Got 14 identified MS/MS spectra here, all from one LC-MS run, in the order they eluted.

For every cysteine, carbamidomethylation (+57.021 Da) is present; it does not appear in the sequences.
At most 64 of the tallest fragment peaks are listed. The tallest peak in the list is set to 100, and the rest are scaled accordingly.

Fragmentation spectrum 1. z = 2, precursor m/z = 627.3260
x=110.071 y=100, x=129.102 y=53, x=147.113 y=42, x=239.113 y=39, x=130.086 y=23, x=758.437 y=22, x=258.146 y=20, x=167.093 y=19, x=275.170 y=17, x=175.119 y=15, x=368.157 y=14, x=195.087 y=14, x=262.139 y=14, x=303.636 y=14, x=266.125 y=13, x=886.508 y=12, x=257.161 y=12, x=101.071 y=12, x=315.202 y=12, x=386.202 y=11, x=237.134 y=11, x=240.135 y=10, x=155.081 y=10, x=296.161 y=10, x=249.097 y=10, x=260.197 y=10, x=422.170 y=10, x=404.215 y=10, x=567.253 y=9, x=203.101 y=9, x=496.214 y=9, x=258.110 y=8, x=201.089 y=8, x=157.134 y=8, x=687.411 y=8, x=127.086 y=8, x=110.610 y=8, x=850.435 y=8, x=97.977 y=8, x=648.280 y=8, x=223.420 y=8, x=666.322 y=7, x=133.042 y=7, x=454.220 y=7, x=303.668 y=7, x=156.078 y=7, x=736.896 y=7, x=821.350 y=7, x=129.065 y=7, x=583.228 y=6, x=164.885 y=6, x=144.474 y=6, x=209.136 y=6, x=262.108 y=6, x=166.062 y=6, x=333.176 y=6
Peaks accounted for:
m/z 110.071: imm(H)
m/z 129.102: y1-H2O
m/z 147.113: y1
m/z 130.086: y1-NH3
m/z 758.437: y7
m/z 258.146: y2-NH3
m/z 275.170: y2
m/z 368.157: b3
m/z 266.125: int. HQ
m/z 886.508: y8
m/z 257.161: y2-H2O
m/z 101.071: imm(Q)
m/z 386.202: y3-H2O
m/z 404.215: y3
m/z 567.253: b5
m/z 203.101: a2
m/z 496.214: b4
m/z 258.110: int. EQ
m/z 201.089: int. AE
m/z 687.411: y6
m/z 850.435: b8
m/z 666.322: b6
Match: TEHQAVLAEQK, 99%
Calculated mass: 1252.6412 Da
From protein: ATP-binding cassette sub-family C member 5 (ABCC5, O15440)
Precursor neutral mass: 1252.637 Da

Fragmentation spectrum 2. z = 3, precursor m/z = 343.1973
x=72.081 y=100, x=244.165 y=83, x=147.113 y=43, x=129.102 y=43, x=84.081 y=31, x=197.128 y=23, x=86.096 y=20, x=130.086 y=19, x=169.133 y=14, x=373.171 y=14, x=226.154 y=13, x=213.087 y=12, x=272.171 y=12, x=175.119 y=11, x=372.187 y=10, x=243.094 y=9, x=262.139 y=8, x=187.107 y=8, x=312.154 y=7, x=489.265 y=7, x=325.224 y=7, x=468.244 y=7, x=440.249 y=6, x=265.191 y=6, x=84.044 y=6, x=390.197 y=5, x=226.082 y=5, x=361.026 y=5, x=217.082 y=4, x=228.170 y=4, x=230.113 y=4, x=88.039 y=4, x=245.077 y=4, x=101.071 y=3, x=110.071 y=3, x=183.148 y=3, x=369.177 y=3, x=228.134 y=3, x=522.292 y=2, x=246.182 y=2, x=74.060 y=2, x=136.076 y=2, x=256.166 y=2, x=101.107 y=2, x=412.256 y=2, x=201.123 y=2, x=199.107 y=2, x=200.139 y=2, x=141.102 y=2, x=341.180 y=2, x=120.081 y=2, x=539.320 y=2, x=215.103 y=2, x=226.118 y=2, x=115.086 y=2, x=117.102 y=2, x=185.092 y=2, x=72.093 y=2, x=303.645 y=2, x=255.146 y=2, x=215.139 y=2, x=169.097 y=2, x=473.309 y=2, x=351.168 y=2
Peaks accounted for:
m/z 72.081: imm(V)
m/z 147.113: y1
m/z 129.102: y1-H2O
m/z 84.081: imm(K-NH3)
m/z 130.086: y1-NH3
m/z 373.171: y3-NH3
m/z 372.187: y3-H2O
m/z 262.139: y2
m/z 312.154: int. PDV
m/z 489.265: y4
m/z 325.224: b3
m/z 440.249: b4
m/z 84.044: imm(Q-NH3)
m/z 390.197: y3
m/z 228.170: b2
m/z 88.039: imm(D)
m/z 101.071: imm(Q)
m/z 522.292: b5-NH3
m/z 74.060: y1²⁺
m/z 101.107: imm(K)
m/z 412.256: a4
m/z 341.180: int. KPD
m/z 539.320: b5
Match: VKPDVVQDK, 99%
Calculated mass: 1026.5710 Da
From protein: RRP15-like protein (RRP15, Q9Y3B9)
Precursor neutral mass: 1026.570 Da

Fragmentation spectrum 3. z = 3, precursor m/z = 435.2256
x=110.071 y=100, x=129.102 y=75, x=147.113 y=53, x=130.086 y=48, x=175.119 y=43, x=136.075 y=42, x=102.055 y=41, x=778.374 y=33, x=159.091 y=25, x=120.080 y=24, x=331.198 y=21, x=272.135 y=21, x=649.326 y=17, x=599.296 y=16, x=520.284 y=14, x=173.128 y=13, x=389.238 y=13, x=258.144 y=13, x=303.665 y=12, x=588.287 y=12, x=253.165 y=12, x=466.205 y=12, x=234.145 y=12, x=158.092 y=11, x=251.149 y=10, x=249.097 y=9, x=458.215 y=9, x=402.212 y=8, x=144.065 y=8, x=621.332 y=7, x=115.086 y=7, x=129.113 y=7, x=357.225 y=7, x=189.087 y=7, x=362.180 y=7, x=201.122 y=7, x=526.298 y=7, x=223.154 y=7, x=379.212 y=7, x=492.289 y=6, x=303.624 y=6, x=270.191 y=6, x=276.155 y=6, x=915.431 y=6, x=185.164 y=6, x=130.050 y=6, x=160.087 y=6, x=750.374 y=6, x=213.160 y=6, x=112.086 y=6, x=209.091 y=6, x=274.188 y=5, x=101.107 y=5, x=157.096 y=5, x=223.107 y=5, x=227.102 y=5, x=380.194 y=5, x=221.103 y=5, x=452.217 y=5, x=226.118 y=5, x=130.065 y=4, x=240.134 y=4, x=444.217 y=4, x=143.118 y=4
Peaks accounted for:
m/z 110.071: imm(H)
m/z 129.102: y1-H2O
m/z 147.113: y1
m/z 130.086: y1-NH3
m/z 136.075: imm(Y)
m/z 102.055: imm(E)
m/z 778.374: b6
m/z 649.326: b5
m/z 520.284: b4
m/z 389.238: y3
m/z 258.144: y2-H2O
m/z 253.165: b2-NH3
m/z 251.149: int. HL
m/z 458.215: b7²⁺
m/z 621.332: a5
m/z 129.113: imm(R)
m/z 357.225: b3
m/z 362.180: int. EHL-H2O
m/z 526.298: y4
m/z 223.154: int. HL-CO
m/z 492.289: a4
m/z 270.191: b2
m/z 276.155: y2
m/z 915.431: b7
m/z 750.374: a6
m/z 112.086: imm(R-NH3)
m/z 101.107: imm(K)
m/z 380.194: int. EHL
Match: IRSYEEHLEK, 99%
Calculated mass: 1302.6568 Da
From protein: Small ribosomal subunit protein uS15m (MRPS15, P82914)
Precursor neutral mass: 1302.655 Da

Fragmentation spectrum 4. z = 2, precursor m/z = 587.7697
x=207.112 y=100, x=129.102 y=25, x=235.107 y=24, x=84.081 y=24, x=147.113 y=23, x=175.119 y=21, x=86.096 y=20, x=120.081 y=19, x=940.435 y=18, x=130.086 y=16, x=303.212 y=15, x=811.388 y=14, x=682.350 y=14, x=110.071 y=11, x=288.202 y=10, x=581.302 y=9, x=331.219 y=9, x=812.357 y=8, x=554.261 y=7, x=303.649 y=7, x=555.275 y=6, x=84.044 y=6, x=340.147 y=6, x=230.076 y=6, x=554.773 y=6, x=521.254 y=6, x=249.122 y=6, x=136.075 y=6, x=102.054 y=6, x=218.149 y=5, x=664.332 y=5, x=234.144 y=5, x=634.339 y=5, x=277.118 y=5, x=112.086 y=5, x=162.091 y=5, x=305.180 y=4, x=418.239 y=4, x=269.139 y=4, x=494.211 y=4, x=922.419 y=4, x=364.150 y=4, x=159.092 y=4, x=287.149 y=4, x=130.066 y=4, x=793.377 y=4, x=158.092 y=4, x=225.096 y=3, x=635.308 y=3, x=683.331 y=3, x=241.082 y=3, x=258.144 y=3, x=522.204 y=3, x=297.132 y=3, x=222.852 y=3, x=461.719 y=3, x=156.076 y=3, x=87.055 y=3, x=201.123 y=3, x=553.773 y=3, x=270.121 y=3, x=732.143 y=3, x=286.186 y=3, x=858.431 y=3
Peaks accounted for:
m/z 207.112: a2
m/z 129.102: y1-H2O
m/z 235.107: b2
m/z 84.081: imm(K-NH3)
m/z 147.113: y1
m/z 120.081: imm(F)
m/z 940.435: y7
m/z 130.086: y1-NH3
m/z 303.212: y2
m/z 811.388: y6
m/z 682.350: y5
m/z 581.302: y4
m/z 84.044: imm(E-H2O)
m/z 249.122: int. FE-CO
m/z 136.075: imm(Y)
m/z 102.054: imm(E)
m/z 664.332: y5-H2O
m/z 277.118: int. FE
m/z 112.086: imm(R-NH3)
m/z 418.239: y3
m/z 922.419: y7-H2O
m/z 364.150: b3
m/z 793.377: y6-H2O
m/z 461.719: y7-H2O²⁺
m/z 286.186: y2-NH3
Match: SFEETYDRK, 99%
Calculated mass: 1173.5302 Da
From protein: Centriole and centriolar satellite protein OFD1 (OFD1, O75665)
Precursor neutral mass: 1173.525 Da
Further peaks fit a co-eluting peptide: QWSHISESAK/2 at m/z 586.79, with y2 218.149, y3 305.180, y5 521.254, y6 634.339, y8 858.431

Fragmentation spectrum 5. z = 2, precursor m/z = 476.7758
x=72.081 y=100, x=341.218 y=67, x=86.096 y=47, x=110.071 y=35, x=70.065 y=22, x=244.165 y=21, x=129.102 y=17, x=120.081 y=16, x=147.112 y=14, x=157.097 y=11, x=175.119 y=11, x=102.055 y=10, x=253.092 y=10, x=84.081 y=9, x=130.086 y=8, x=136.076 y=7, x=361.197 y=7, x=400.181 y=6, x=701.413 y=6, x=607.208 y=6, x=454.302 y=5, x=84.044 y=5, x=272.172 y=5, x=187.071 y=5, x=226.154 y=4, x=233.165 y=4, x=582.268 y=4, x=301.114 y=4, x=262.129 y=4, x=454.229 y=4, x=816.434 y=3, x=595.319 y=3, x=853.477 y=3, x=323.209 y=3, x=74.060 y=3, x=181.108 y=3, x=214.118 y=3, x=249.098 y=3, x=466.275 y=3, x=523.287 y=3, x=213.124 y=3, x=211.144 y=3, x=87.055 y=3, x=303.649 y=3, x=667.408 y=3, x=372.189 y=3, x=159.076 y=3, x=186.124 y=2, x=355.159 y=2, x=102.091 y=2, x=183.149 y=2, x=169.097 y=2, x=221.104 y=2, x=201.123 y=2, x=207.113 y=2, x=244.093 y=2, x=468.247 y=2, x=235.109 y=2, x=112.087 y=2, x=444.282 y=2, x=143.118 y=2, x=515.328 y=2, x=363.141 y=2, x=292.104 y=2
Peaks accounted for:
m/z 72.081: imm(V)
m/z 341.218: y3
m/z 86.096: imm(L/I)
m/z 70.065: imm(P)
m/z 244.165: y2
m/z 129.102: a2
m/z 147.112: y1
m/z 157.097: b2
m/z 102.055: imm(E)
m/z 84.081: imm(K-NH3)
m/z 130.086: y1-NH3
m/z 400.181: b4
m/z 454.302: y4
m/z 84.044: imm(E-H2O)
m/z 187.071: int. GE
m/z 226.154: y2-H2O
m/z 301.114: int. GEN
m/z 853.477: y8
m/z 323.209: y3-H2O
m/z 214.118: int. NV
m/z 211.144: int. LP
m/z 87.055: imm(N)
m/z 667.408: y6
m/z 372.189: a4
m/z 159.076: int. GE-CO
m/z 186.124: int. NV-CO
m/z 183.149: int. LP-CO
m/z 244.093: int. EN
Match: VGENVLPPK, 99%
Calculated mass: 951.5389 Da
From protein: Protein PRRC2C (PRRC2C, Q9Y520)
Precursor neutral mass: 951.537 Da

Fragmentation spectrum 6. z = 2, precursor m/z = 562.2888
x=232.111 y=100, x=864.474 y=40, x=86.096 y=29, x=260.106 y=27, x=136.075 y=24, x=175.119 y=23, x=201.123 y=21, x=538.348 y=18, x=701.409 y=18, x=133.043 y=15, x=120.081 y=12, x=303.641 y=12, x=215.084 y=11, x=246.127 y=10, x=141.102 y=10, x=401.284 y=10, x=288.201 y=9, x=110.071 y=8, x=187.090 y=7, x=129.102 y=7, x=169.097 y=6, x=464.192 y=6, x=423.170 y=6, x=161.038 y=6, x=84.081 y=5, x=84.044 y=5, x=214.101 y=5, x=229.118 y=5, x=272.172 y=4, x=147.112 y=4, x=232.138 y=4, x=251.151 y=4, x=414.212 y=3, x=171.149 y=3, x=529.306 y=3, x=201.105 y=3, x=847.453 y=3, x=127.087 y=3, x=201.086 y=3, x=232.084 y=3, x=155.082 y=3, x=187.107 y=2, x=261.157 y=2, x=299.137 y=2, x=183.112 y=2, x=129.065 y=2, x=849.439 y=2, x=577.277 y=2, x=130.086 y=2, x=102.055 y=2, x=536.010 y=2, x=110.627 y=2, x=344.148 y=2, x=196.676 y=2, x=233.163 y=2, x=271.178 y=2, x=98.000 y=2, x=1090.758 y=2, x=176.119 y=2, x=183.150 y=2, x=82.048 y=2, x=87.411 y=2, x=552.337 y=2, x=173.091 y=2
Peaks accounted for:
m/z 232.111: a2
m/z 864.474: y6
m/z 86.096: imm(L/I)
m/z 260.106: b2
m/z 136.075: imm(Y)
m/z 175.119: y1
m/z 538.348: y4
m/z 701.409: y5
m/z 133.043: a1
m/z 401.284: y3
m/z 288.201: y2
m/z 110.071: imm(H)
m/z 464.192: int. YYH
m/z 423.170: b3
m/z 251.151: int. HI
m/z 414.212: int. YHI
m/z 847.453: y6-NH3
m/z 577.277: int. YYHI
m/z 271.178: y2-NH3
Match: CVYYHILR, 99%
Calculated mass: 1122.5644 Da
From protein: Evolutionarily conserved signaling intermediate in Toll pathway, mitochondrial (ECSIT, Q9BQ95)
Precursor neutral mass: 1122.563 Da

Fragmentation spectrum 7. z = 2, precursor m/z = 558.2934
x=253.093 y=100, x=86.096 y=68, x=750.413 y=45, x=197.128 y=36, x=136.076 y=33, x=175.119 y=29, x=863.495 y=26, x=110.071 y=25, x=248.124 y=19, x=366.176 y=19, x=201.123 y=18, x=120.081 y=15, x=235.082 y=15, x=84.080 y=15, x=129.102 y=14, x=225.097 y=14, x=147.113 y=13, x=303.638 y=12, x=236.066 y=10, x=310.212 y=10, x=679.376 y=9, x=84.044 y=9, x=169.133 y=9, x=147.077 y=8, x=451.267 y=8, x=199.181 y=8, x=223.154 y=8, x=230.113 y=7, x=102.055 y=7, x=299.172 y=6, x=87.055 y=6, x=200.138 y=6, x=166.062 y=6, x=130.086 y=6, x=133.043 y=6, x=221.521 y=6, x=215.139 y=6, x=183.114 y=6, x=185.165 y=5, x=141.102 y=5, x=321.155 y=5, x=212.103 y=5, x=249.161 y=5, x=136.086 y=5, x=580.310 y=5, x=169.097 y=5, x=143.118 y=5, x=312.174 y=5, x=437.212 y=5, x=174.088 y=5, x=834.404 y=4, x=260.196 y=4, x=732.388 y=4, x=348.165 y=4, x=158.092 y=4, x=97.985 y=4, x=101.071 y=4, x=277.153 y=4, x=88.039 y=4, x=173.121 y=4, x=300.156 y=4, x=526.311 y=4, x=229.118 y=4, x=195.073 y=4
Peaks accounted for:
m/z 253.093: b2
m/z 86.096: imm(L/I)
m/z 750.413: y6
m/z 136.076: imm(Y)
m/z 175.119: y1
m/z 863.495: y7
m/z 110.071: imm(H)
m/z 366.176: b3
m/z 201.123: int. VE-CO
m/z 235.082: b2-H2O
m/z 225.097: a2
m/z 679.376: y5
m/z 84.044: imm(E-H2O)
m/z 451.267: y3
m/z 102.055: imm(E)
m/z 321.155: y2-NH3
m/z 249.161: int. LY-CO
m/z 580.310: y4
m/z 437.212: b4
m/z 348.165: b3-H2O
m/z 158.092: y1-NH3
m/z 277.153: int. LY
m/z 88.039: a1
m/z 300.156: int. AVE
m/z 229.118: int. VE
Match: DHIAVELYR, 99%
Calculated mass: 1114.5771 Da
From protein: Slit homolog 2 protein (SLIT2, O94813)
Precursor neutral mass: 1114.572 Da

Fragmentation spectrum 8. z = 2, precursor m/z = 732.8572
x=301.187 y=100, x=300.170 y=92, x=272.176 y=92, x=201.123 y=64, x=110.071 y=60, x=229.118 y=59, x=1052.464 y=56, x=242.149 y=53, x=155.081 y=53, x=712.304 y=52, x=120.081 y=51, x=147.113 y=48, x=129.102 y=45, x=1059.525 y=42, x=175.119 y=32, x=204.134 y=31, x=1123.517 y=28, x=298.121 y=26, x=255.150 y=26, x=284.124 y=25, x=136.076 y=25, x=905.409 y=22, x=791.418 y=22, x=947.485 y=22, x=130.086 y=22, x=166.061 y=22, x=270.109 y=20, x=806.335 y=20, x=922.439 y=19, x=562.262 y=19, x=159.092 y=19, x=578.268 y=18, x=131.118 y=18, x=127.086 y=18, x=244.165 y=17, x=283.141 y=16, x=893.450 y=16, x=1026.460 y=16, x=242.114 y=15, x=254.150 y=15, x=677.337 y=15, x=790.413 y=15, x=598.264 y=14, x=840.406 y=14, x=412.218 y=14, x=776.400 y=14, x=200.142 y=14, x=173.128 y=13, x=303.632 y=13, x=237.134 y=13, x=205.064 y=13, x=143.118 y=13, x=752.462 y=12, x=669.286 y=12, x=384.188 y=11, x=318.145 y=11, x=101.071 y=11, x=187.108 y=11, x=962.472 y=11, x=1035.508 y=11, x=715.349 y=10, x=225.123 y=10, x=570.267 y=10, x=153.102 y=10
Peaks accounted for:
m/z 201.123: a2
m/z 229.118: b2
m/z 1059.525: y10-CH4SO
m/z 175.119: y1
m/z 1123.517: y10
m/z 136.076: imm(Y)
m/z 562.262: y10²⁺
m/z 578.268: y5
m/z 1026.460: y9
m/z 677.337: y6
m/z 840.406: y7
m/z 776.400: y7-CH4SO
m/z 101.071: imm(Q)
m/z 962.472: y9-CH4SO
Match: DLLPGEYVQM[Oxidation]AGR, 99%
Calculated mass: 1463.7079 Da
From protein: Superkiller complex protein 2 (SKIC2, Q15477)
Precursor neutral mass: 1463.700 Da

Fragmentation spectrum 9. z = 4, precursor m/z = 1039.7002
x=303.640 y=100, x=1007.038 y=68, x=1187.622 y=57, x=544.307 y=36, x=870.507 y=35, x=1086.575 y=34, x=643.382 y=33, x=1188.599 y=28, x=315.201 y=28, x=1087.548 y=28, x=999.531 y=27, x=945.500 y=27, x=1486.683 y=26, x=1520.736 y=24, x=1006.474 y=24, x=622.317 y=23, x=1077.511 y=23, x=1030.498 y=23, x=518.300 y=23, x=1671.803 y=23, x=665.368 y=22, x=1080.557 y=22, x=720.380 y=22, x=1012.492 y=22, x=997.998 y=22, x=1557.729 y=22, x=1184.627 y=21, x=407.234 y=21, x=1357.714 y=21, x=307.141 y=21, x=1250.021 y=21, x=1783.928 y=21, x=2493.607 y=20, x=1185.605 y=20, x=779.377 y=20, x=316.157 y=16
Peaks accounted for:
m/z 1187.622: y11
m/z 544.307: y5
m/z 870.507: y8
m/z 1086.575: y10
m/z 643.382: y6
m/z 315.201: y3
m/z 1087.548: b9
m/z 999.531: y9
m/z 1520.736: y14
Match: EFEVKDPELEAQGDDM[Oxidation]VCDDPEAGEM[Oxidation]TSENLVQTAPK, 90%
Calculated mass: 4154.7766 Da
From protein: ATP-dependent RNA helicase DDX24 (DDX24, Q9GZR7)
Precursor neutral mass: 4154.772 Da

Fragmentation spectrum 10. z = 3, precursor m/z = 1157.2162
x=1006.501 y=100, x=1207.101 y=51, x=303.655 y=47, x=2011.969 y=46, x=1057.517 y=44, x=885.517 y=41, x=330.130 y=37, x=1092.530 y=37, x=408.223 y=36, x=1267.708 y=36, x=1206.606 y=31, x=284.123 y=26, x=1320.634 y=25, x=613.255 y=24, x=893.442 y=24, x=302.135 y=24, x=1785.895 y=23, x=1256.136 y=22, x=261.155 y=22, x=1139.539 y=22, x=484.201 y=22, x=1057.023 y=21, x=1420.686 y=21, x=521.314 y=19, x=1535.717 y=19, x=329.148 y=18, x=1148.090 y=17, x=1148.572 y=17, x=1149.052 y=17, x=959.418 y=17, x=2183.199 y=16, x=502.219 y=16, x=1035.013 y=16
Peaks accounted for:
m/z 1006.501: y18²⁺
m/z 1207.101: y22²⁺ 13C
m/z 2011.969: y18
m/z 1057.517: y19²⁺ 13C
m/z 885.517: y8
m/z 330.130: b3
m/z 1092.530: y20²⁺
m/z 408.223: y3
m/z 1267.708: y11
m/z 1206.606: y22²⁺
m/z 284.123: int. PEG
m/z 1320.634: y24²⁺
m/z 613.255: b6-H2O
m/z 893.442: y16²⁺
m/z 302.135: a3
m/z 1785.895: y16
m/z 1256.136: y23²⁺
m/z 261.155: y2
m/z 1139.539: b11-H2O
m/z 484.201: b5-H2O
m/z 1057.023: y19²⁺
m/z 521.314: y4
m/z 329.148: int. EAQ
m/z 1148.572: y21-NH3²⁺
m/z 502.219: b5
Match: AEEATEAQEVVEATPEGACTEPREPPGLIFNK, 90%
Calculated mass: 3468.6355 Da
From protein: Surfeit locus protein 6 (SURF6, O75683)
Precursor neutral mass: 3468.627 Da

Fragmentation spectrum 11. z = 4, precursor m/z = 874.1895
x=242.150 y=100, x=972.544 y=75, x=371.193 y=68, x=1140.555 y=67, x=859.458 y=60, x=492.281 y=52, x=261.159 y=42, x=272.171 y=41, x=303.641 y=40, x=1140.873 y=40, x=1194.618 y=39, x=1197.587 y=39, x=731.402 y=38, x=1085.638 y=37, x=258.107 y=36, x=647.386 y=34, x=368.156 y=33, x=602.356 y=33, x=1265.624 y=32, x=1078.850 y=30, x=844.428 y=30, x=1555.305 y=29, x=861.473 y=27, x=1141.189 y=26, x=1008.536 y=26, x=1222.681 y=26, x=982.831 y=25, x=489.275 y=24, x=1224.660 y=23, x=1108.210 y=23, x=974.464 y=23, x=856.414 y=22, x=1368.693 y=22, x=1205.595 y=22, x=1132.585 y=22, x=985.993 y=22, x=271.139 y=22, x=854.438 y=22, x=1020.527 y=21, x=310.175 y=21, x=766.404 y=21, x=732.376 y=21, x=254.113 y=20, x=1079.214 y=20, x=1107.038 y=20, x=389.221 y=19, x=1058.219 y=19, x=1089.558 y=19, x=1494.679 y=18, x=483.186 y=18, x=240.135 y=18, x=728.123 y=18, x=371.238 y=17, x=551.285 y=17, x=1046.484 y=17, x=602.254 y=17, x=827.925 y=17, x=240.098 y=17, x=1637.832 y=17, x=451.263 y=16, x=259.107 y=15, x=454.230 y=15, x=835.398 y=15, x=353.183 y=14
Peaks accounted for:
m/z 242.150: b2
m/z 972.544: y8
m/z 371.193: b3
m/z 859.458: y7
m/z 731.402: y6
m/z 1085.638: y9
m/z 602.356: y5
m/z 1222.681: y10
m/z 489.275: y4
m/z 1132.585: y20²⁺
m/z 1020.527: y18²⁺
m/z 353.183: b3-H2O
Match: IQELTQM[Oxidation]LQESHSSLVSTNEHLLQELSQVR, 90%
Calculated mass: 3492.7519 Da
From protein: Centrosomal protein of 72 kDa (CEP72, Q9P209)
Precursor neutral mass: 3492.729 Da

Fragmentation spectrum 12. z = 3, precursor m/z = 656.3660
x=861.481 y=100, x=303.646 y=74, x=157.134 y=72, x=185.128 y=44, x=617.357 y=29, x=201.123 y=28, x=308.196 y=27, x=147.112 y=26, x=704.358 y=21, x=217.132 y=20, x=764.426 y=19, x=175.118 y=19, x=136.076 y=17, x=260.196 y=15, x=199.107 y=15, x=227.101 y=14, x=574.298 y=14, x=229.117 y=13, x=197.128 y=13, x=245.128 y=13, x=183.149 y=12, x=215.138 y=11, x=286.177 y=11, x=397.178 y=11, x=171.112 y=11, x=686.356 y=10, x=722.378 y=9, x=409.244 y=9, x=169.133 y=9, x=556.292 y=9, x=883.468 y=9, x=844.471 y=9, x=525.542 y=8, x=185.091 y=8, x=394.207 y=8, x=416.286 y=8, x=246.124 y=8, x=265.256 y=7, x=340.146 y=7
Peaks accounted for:
m/z 861.481: y8
m/z 157.134: a2
m/z 185.128: b2
m/z 617.357: y6
m/z 201.123: int. TV
m/z 308.196: int. PPL
m/z 147.112: y1
m/z 217.132: int. PF-CO
m/z 764.426: y7
m/z 260.196: y2
m/z 199.107: int. TP
m/z 227.101: int. PE
m/z 197.128: int. VP
m/z 245.128: int. PF
m/z 215.138: int. IT
m/z 286.177: b3
m/z 171.112: int. TP-CO
m/z 409.244: int. ITPP
m/z 169.133: int. VP-CO
m/z 883.468: y17-NH3²⁺
m/z 416.286: y4
Match: AITPPLPESTVPFSNGVLK, 90%
Calculated mass: 1966.0775 Da
From protein: A-kinase anchor protein 1, mitochondrial (AKAP1, Q92667)
Precursor neutral mass: 1966.076 Da

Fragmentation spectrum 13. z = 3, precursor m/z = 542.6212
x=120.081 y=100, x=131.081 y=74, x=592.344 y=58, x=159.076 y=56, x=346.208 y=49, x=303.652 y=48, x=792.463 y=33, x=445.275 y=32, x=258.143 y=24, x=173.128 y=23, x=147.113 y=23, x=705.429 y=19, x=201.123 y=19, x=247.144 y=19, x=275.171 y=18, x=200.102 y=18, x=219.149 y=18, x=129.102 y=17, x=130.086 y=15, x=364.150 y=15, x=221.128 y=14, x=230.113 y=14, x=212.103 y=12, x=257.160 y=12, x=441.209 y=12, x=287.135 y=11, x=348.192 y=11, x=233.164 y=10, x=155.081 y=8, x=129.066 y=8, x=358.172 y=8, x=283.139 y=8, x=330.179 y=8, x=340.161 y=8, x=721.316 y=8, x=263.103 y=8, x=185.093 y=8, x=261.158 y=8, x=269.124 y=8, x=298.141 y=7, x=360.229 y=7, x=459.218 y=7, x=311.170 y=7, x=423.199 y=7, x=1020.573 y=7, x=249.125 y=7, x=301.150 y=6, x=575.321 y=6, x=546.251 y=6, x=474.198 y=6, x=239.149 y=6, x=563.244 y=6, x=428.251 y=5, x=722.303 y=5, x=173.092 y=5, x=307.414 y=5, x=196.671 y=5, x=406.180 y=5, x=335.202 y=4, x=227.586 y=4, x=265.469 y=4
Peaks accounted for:
m/z 120.081: imm(F)
m/z 131.081: a2
m/z 592.344: y5
m/z 159.076: b2
m/z 346.208: y3
m/z 792.463: y7
m/z 445.275: y4
m/z 258.143: y2-NH3
m/z 173.128: int. LS-CO
m/z 147.113: y1
m/z 705.429: y6
m/z 201.123: int. LS
m/z 247.144: int. FV
m/z 275.171: y2
m/z 200.102: int. AQ
m/z 219.149: int. FV-CO
m/z 129.102: y1-H2O
m/z 130.086: y1-NH3
m/z 364.150: int. TFD
m/z 221.128: int. TF-CO
m/z 230.113: b3
m/z 212.103: b3-H2O
m/z 257.160: y2-H2O
m/z 441.209: b6-H2O
m/z 287.135: b4
m/z 348.192: int. SLF
m/z 233.164: int. LF-CO
m/z 155.081: int. AT-H2O
m/z 129.066: int. AG
m/z 358.172: b5
m/z 330.179: a5
m/z 340.161: b5-H2O
m/z 721.316: b8
m/z 263.103: int. FD
m/z 261.158: int. LF
m/z 269.124: b4-H2O
m/z 360.229: int. LFV
m/z 459.218: b6
m/z 1020.573: y9
m/z 249.125: int. TF
m/z 301.150: int. AGAT
m/z 575.321: y5-NH3
m/z 428.251: y4-NH3
m/z 173.092: int. AT
Match: SAAGATFDLSLFVAQK, 99%
Calculated mass: 1624.8461 Da
From protein: Mitochondrial import receptor subunit TOM22 homolog (TOMM22, Q9NS69)
Precursor neutral mass: 1624.842 Da

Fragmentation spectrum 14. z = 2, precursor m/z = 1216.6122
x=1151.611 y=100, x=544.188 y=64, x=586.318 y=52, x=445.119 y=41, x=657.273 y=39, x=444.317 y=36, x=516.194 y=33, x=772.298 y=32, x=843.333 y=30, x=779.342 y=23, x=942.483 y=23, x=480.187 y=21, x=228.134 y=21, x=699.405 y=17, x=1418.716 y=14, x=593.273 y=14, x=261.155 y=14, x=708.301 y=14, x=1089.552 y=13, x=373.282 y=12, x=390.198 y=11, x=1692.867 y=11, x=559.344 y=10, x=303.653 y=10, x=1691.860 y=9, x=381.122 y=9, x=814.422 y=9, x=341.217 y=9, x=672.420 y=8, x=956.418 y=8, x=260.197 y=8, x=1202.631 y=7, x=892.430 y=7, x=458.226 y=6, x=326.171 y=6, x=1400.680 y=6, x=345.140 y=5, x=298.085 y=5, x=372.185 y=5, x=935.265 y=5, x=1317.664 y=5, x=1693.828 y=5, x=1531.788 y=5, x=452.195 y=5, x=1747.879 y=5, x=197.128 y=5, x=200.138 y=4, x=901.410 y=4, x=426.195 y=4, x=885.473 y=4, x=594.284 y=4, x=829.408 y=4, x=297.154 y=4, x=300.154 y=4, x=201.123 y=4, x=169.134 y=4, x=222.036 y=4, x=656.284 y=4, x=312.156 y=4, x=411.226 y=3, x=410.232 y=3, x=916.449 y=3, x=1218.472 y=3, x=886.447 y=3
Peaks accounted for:
m/z 586.318: y6
m/z 942.483: y10
m/z 228.134: b2
m/z 699.405: y7
m/z 1418.716: y14
m/z 261.155: y3
m/z 1089.552: y11
m/z 390.198: y4
m/z 814.422: y8
m/z 341.217: b3
m/z 1202.631: y12
m/z 458.226: int. LSEQ
m/z 326.171: int. DLP
m/z 1400.680: y14-H2O
m/z 345.140: int. SEQ
m/z 372.185: y4-H2O
m/z 1317.664: y13
m/z 1531.788: y15
m/z 1747.879: y17
m/z 200.138: a2
m/z 901.410: b8
m/z 885.473: y9
m/z 300.154: int. ADL
m/z 411.226: b4-NH3
m/z 410.232: b4-H2O
Match: INLSEQTDITDLFGADLPVEGGK, 99%
Calculated mass: 2431.2118 Da
From protein: Midasin (MDN1, Q9NU22)
Precursor neutral mass: 2431.210 Da

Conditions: The study's record names Caenorhabditis elegans and Homo sapiens. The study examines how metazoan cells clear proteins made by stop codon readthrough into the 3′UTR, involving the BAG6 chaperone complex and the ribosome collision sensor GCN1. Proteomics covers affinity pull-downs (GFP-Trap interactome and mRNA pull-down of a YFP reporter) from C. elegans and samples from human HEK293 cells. Enzymatic digestion was performed using trypsin. Mass spectrometer Q Exactive HF, fragmentation HCD.